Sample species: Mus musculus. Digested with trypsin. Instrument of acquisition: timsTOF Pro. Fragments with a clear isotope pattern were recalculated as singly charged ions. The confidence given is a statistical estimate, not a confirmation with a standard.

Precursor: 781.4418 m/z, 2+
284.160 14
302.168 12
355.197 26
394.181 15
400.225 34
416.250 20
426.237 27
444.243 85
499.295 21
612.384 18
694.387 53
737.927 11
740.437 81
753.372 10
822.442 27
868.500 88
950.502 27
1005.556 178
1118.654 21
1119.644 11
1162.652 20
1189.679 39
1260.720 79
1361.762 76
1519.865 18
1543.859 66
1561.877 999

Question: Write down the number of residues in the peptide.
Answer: Peptide length = 14 residues.

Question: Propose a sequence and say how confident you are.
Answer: SLTAAIHQQLVQPR
Conf.: 99%

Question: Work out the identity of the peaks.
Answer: y(3) at 400.225, y(4) at 499.295, y(5) at 612.384, y(6) at 740.437, y(7) at 868.500, y(8) at 1005.556, y(9) at 1118.654, y(10) at 1189.679, y(11) at 1260.720, y(12) at 1361.762, y(13)^2+ at 737.927, b(3) at 302.168, b(5) at 444.243, b(7) at 694.387, b(8) at 822.442, b(9) at 950.502, b(11) at 1162.652, b(3)-H2O at 284.160, b(4)-H2O at 355.197, b(5)-H2O at 426.237, a(5) at 416.250, precursor at 1561.877, internal HQQ at 394.181

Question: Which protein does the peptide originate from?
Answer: Active breakpoint cluster region-related protein (Abr, A0A571BG95), residues 160 to 173.

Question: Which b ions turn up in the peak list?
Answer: b3, b5, b7, b8, b9 and b11.